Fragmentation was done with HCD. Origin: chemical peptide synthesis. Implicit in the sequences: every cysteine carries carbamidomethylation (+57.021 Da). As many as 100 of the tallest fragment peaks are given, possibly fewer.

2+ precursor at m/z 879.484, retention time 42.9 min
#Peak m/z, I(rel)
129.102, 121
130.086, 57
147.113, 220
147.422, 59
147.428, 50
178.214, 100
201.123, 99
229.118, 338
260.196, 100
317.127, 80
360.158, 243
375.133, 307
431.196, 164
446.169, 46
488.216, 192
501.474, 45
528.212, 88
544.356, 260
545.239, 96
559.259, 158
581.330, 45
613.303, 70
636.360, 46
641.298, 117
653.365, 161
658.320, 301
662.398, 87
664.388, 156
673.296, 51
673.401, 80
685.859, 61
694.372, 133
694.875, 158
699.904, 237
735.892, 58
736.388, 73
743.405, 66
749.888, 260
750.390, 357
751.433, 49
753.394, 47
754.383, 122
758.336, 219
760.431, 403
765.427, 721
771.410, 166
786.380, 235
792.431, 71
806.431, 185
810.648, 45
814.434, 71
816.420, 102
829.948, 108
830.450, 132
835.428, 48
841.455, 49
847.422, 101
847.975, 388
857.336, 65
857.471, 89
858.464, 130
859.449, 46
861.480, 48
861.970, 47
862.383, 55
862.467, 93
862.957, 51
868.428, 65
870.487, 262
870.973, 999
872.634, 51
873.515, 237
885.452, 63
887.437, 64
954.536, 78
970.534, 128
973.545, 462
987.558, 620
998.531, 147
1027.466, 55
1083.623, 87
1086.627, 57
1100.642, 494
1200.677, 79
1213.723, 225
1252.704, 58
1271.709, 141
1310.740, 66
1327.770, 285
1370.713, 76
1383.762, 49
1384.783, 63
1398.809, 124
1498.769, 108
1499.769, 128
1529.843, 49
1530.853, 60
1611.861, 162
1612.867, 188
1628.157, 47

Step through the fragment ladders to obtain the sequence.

Precursor m/z 879.484 at 2+ works out to 1756.953 Da neutral mass.

The y series goes from the C-terminus, and its starting value is water plus a proton (19.018):
y1 147.113: +128.095 = K
y2 260.196: +113.083 = L/I
y4 544.356: +284.160 = tentatively Q + R, order unknown
y5 673.401: +129.045 = E
y6 760.431: +87.030 = S
y7 873.515: +113.084 = L/I
y8 987.558: +114.043 = N
y9 1100.642: +113.084 = L/I
y10 1213.723: +113.081 = L/I
y11 1327.770: +114.047 = N
y12 1398.809: +71.039 = A
y13 1529.843: +131.034 = M
Going from the last y ion to the whole peptide (MH+): 228.12 = tentatively D + L/I, or E + V, order unknown

b ladder (N-terminus first), start = proton (1.007):
b2 229.118: +228.111 = tentatively D + L/I, or E + V, or M + P, order unknown
b3 360.158: +131.040 = M
b4 431.196: +71.038 = A
b5 545.239: +114.043 = N
b6 658.320: +113.081 = L/I
b7 771.410: +113.090 = L/I
b8 885.452: +114.042 = N
b9 998.531: +113.079 = L/I
b? 1370.713: +372.182 = unidentified residues
b? 1498.769: +128.056 = Q
b? 1611.861: +113.092 = L/I
From the final b ion to the whole peptide (MH+ minus water): 128.09 = K

Joining the ladders at b 1370.713 and y 544.356: 156.10 = R

Sequence with mass gaps: [gap 228.111]MANLLNLSERQLK. Any L could be I.

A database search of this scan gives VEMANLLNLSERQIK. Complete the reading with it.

- VE: calculated 228.111, observed 228.111
Its calculated mass is 1756.951 Da, and the precursor gives 1756.953.

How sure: high, 99%
Marked peaks:
y(1)-H2O 129.102
y(1)-NH3 130.086
y(1) 147.113
a(2) 201.123
b(2) 229.118
y(2) 260.196
internal MAN 317.127
b(3) 360.158
b(4) 431.196
internal EMAN 446.169
b(5)-NH3 528.212
y(4) 544.356
b(5) 545.239
b(6)-NH3 641.298
b(6) 658.320
y(11)²⁺ 664.388
y(5) 673.401
b(12)²⁺ 685.859
y(12)²⁺ 699.904
y(6)-NH3 743.405
b(13)²⁺ 749.888
b(13)²⁺ M+1 750.390
b(7)-H2O 753.394
b(7)-NH3 754.383
y(6) 760.431
y(13)²⁺ 765.427
b(7) 771.410
b(14)²⁺ 806.431
y(14)²⁺ 829.948
y(14)²⁺ M+1 830.450
b(8)-NH3 868.428
p-NH3²⁺ 870.973
y(7) 873.515
b(8) 885.452
y(8)-NH3 970.534
y(8) 987.558
b(9) 998.531
y(9)-NH3 1083.623
y(9) 1100.642
y(10) 1213.723
y(11)-NH3 1310.740
y(11) 1327.770
b(12) 1370.713
y(12) 1398.809
b(13) 1498.769
b(13) M+1 1499.769
y(13) 1529.843
y(13) M+1 1530.853
b(14) 1611.861
b(14) M+1 1612.867